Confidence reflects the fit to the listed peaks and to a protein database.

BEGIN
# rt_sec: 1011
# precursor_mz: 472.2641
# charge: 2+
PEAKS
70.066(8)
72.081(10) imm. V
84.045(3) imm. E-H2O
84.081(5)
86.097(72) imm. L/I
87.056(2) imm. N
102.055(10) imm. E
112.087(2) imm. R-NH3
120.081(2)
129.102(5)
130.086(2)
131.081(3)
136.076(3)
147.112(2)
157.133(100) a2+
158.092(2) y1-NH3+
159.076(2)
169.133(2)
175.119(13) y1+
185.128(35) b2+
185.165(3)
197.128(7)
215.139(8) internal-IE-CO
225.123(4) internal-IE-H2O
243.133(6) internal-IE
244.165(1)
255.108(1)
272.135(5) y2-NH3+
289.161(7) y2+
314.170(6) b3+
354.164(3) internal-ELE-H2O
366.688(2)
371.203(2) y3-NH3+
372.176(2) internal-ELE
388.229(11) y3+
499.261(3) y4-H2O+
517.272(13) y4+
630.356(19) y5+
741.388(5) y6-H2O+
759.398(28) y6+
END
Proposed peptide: AIELEVNR (very high)
PTMs: none
Elemental formula: C40H70N12O14
Monoisotopic mass: 942.5134 Da
Intensity explained: 88%
Cleavages seen: 6 of 7
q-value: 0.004
From protein: Serine hydroxymethyltransferase (glyA, A3DEB1)
Location: 17-24
Precursor neutral mass: 942.514 Da

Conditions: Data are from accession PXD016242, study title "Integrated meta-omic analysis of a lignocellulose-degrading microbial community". Conditions of this sample: organism: SEM1b microbial consortium (Ruminiclostridium thermocellum, Coprothermobacter proteolyticus, Methanothermobacter thermautotrophicus and others); material: cells from culture; medium: spruce cellulose medium; time: 13 h. Digestion enzyme: trypsin. Instrument: Q Exactive (fragmentation by HCD).